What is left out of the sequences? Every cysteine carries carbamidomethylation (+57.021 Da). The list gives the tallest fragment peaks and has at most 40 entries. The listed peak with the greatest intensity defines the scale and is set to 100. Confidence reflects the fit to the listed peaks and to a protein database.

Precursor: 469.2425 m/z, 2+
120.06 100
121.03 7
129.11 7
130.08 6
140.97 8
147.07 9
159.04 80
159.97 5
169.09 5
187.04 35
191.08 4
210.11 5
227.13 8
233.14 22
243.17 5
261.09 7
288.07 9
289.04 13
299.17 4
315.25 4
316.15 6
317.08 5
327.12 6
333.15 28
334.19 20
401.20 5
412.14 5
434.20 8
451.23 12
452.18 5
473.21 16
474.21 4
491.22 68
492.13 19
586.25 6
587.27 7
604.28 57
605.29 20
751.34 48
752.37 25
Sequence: DAFLGTWK - secure
Monoisotopic mass: 936.4705 Da
Explained intensity: 64%
Cleavages seen: 6 of 7
Protein match: Fatty acid-binding protein, heart (FABP3, P05413)
Location: 3-10
Cleavage: one end was not made by the enzyme
Residues whose order the peaks leave open: D1-A2
Labelled peaks:
| m/z | ion |
|---|---|
| 120.06 | imm F |
| 491.22 | y4 |
| 604.28 | y5 |
| 751.34 | y6 |
| 187.04 | b2 |
| 333.15 | y2 |
| 752.37 | y6 isotope |
| 605.29 | b6 |
| 492.13 | y4 isotope |
| 473.21 | y4-H2O |
| 147.07 | y1 |
| 434.20 | y3 |
| 129.11 | y1-H2O |
| 586.25 | y5-H2O |
| 169.09 | b2-H2O |
| 315.25 | y2-H2O |

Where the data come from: The sample material stems from Homo sapiens. Conditions of this sample: material: skeletal muscle biopsy; clinical group: healthy (no neuromuscular disorder); extract: whole tissue protein lysate, tryptic digest. The proteins had been digested by trypsin. Mass spectrometer: Orbitrap Fusion Lumos. Fragmentation method: HCD. Fragment masses are of low resolution, good to about 0.5 m/z.